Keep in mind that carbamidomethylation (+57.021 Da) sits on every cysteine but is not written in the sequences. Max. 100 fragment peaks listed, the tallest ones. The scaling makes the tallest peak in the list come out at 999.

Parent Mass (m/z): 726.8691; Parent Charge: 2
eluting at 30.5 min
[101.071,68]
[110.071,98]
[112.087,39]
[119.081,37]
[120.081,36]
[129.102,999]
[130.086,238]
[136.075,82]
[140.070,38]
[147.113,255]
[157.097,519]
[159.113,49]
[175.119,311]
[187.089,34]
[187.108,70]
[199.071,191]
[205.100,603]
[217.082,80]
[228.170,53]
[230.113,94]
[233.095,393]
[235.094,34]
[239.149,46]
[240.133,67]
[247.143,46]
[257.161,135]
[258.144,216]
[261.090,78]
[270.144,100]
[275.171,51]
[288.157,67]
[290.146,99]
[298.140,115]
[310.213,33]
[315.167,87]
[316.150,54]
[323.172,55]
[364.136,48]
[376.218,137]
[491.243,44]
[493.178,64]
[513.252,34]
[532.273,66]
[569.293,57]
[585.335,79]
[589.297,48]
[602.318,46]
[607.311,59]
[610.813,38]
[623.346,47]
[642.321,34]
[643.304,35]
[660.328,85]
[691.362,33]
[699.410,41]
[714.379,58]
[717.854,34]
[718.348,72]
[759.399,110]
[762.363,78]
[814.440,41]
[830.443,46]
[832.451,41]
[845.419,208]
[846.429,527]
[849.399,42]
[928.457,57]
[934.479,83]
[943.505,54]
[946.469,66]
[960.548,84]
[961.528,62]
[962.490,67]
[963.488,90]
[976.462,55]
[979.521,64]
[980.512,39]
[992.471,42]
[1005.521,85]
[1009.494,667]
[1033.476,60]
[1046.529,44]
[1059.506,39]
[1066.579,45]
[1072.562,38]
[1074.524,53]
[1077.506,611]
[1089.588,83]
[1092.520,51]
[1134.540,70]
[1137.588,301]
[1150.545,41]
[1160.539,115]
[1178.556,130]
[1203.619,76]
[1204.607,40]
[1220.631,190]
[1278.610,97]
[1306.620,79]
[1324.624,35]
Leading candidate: TMMELRSLDTQK
Match confidence: very likely, 90%
Elemental formula: C59H105N17O21S2; Mass error: +8.5 ppm; Share of listed intensity explained: 45%; Bonds covered: 9 of 11
Annotation: 101.071 is imm. Q; 112.087 is imm. R-NH3; 129.102 is y1-H2O; 130.086 is y1-NH3; 147.113 is y1; 205.100 is a2; 233.095 is b2; 257.161 is y2-H2O; 258.144 is y2-NH3; 275.171 is y2; 298.140 is internal SLD-H2O; 316.150 is internal SLD; 364.136 is b3; 376.218 is y3; 491.243 is y4; 493.178 is b4; 610.813 is y10++; 691.362 is y6; 717.854 is precursor-H2O++; 718.348 is precursor-NH3++; 762.363 is b6; 830.443 is y7-NH3; 849.399 is b7; 960.548 is y8; 1072.562 is y9-NH3; 1077.506 is b9; 1089.588 is y9; 1160.539 is b10-H2O; 1178.556 is b10; 1220.631 is y10; 1278.610 is a11; 1306.620 is b11

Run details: Experimental condition: run type: standard. Fragmented using HCD. These are synthetic peptides, not a digest.